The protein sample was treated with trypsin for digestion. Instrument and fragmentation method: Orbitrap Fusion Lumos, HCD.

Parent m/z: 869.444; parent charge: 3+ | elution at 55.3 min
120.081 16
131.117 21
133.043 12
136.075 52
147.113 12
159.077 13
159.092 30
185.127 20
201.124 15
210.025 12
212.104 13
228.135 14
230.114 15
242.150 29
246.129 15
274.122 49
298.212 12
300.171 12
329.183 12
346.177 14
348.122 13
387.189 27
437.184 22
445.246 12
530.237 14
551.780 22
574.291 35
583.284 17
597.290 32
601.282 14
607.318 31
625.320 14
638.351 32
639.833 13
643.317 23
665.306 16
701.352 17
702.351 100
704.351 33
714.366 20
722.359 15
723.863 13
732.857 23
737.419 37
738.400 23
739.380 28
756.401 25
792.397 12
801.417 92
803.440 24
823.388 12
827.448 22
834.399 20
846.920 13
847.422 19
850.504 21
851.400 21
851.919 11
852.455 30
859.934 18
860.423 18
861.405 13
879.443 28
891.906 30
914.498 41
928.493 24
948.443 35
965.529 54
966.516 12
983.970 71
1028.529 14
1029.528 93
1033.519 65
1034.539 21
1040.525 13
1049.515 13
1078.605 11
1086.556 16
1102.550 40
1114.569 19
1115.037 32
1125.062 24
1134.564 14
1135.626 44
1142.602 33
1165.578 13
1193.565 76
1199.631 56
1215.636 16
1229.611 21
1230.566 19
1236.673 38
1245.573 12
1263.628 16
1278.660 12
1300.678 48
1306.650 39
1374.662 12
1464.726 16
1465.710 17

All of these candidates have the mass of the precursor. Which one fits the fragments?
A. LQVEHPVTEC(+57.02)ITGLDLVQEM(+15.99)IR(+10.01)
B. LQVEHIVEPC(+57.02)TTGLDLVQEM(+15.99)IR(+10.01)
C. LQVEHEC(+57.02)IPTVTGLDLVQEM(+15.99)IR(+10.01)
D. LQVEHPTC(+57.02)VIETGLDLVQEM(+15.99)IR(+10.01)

Candidate A, LQVEHPVTEC(+57.02)ITGLDLVQEM(+15.99)IR(+10.01). How many b and y ions match? 23 for A, 18 for B, 18 for C and 18 for D.

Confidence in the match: confident, 99%
Labelled peaks:
133.04 imm C(cam)
185.13 y1
242.15 b2
298.21 y2
387.19 internal TGLD
445.25 y3
574.29 y4
597.29 b10++
607.32 b5
638.35 y5-CH4SO
702.35 y5
704.35 b12++
723.86 b13-H2O++
732.86 b13++
737.42 y6-CH4SO
801.42 y6
803.44 b7
846.92 b15++
847.42 b15++ isotope
850.50 y7-CH4SO
851.92 y14++
914.50 y7
965.53 y8-CH4SO
1029.53 y8
1033.52 b9
1078.61 y9-CH4SO
1135.63 y10-CH4SO
1142.60 y9
1193.57 b10
1199.63 y10
1236.67 y11-CH4SO
1300.68 y11
1306.65 b11
1464.73 b13